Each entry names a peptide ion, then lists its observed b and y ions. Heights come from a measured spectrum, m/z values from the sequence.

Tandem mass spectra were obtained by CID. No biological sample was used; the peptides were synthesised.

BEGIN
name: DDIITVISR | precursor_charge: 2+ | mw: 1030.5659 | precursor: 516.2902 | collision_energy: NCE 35
No.	m/e	INTENSITY	label
1	575.351	1000	y_5
2	688.435	869	y_6
3	457.229	562	b_4
4	344.145	486	b_3
5	375.235	386	y_3
6	474.303	242	y_4
7	262.151	205	y_2
8	770.429	161	b_7
9	558.277	144	b_5
10	657.345	144	b_6
11	801.519	128	y_7
12	231.061	70	b_2
13	401.263	63	y_7²⁺
14	857.461	61	b_8
15	175.119	53	y_1
16	288.179	5	y_5²⁺
17	916.546	1	y_8
END

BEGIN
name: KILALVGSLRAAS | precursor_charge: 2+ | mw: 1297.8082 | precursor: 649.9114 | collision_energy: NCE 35
No.	m/e	INTENSITY	label
1	661.363	1000	y_7
2	597.390	782	b_12²⁺
3	760.431	777	y_8
4	1057.636	547	y_11
5	638.460	486	b_6
6	873.515	424	y_9
7	944.552	354	y_10
8	539.392	316	b_5
9	526.353	233	b_10²⁺
10	1170.720	209	y_12
11	561.872	208	b_11²⁺
12	604.341	206	y_6
13	426.307	123	b_4
14	517.309	109	y_5
15	695.481	106	b_7
16	404.225	87	y_4
17	895.598	73	b_9
18	355.270	59	b_3
19	782.513	52	b_8
20	242.186	34	b_2
21	1051.699	27	b_10
22	1122.736	11	b_11
23	437.261	7	y_9²⁺
24	248.124	3	y_3
25	1193.773	2	b_12
26	529.322	2	y_11²⁺
27	448.302	1	b_9²⁺
28	348.244	1	b_7²⁺
29	331.185	1	y_7²⁺
END

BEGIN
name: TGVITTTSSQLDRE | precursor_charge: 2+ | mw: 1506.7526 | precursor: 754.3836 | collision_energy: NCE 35
No.	m/e	INTENSITY	label
1	1137.538	1000	y_10
2	834.395	696	y_7
3	1036.491	689	y_9
4	680.857	637	b_13²⁺
5	935.443	637	y_8
6	532.273	339	y_4
7	747.363	293	y_6
8	1250.622	289	y_11
9	419.188	249	y_3
10	660.331	211	y_5
11	625.815	192	y_11²⁺
12	1089.579	186	b_11
13	258.145	184	b_3
14	1204.606	172	b_12
15	976.495	158	b_10
16	304.162	156	y_2
17	371.229	153	b_4
18	472.277	124	b_5
19	674.372	103	b_7
20	573.324	72	b_6
21	675.349	64	y_12²⁺
22	848.436	35	b_9
23	761.404	15	b_8
24	569.273	11	y_10²⁺
25	1360.707	7	b_13
26	1349.691	7	y_12
27	518.749	7	y_9²⁺
28	417.701	5	y_7²⁺
29	703.860	3	y_13²⁺
30	468.225	2	y_8²⁺
31	1406.712	1	y_13
END

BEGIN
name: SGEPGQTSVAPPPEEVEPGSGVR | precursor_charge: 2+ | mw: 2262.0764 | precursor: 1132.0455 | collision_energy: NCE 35
No.	m/e	INTENSITY	label
1	1349.670	1000	y_13
2	914.421	337	b_10
3	995.497	309	y_20²⁺
4	1420.707	264	y_14
5	572.315	130	y_6
6	1252.617	64	y_12
7	843.384	62	b_9
8	1691.776	58	b_17
9	701.358	44	y_7
10	1606.807	33	y_16
11	1562.733	33	b_16
12	1155.564	26	y_11
13	1011.474	24	b_11
14	1519.775	22	y_15
15	929.469	20	y_9
16	1707.855	20	y_17
17	800.426	20	y_8
18	657.284	15	b_7
19	556.236	13	b_6
20	1060.019	9	y_21²⁺
21	744.316	9	b_8
22	1334.622	8	b_14
23	1108.527	8	b_12
24	1463.665	6	b_15
25	1088.529	4	y_22²⁺
26	675.338	4	y_13²⁺
27	418.241	4	y_4
28	475.262	3	y_5
29	760.391	3	y_15²⁺
30	578.286	3	y_11²⁺
31	1058.511	3	y_10
32	428.178	2	b_5
33	1989.904	2	b_21
34	1989.988	2	y_20
35	1205.580	2	b_13
36	918.460	2	y_18²⁺
37	371.156	2	b_4
38	331.209	2	y_3
39	1932.882	1	b_20
40	1788.829	1	b_18
41	1835.913	1	y_18
42	1845.850	1	b_19
43	854.431	1	y_17²⁺
44	1892.935	1	y_19
END

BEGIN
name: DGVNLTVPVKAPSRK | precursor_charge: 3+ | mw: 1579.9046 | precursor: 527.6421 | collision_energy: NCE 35
No.	m/e	INTENSITY	label
1	655.401	1000	y_12²⁺
2	541.838	653	y_10²⁺
3	441.780	516	y_8²⁺
4	598.380	447	y_11²⁺
5	491.314	198	y_9²⁺
6	704.935	155	y_13²⁺
7	499.251	142	b_5
8	733.446	132	y_14²⁺
9	487.299	119	y_4
10	244.153	111	y_4²⁺
11	272.124	70	b_3
12	558.336	69	y_5
13	512.295	66	b_10²⁺
14	386.167	56	b_4
15	343.719	53	y_6²⁺
16	882.552	41	y_8
17	717.907	40	b_14²⁺
18	699.367	37	b_7
19	600.299	33	b_6
20	596.340	28	b_12²⁺
21	686.431	25	y_6
22	173.056	22	b_2
23	390.246	21	y_3
24	639.856	20	b_13²⁺
25	279.672	15	y_5²⁺
26	393.253	10	y_7²⁺
27	895.488	9	b_9
28	796.420	8	b_8
29	785.499	7	y_7
30	303.214	4	y_2
31	981.620	2	y_9
32	1094.620	2	b_11
33	1191.673	2	b_12
34	152.111	1	y_2²⁺
35	1023.583	1	b_10
END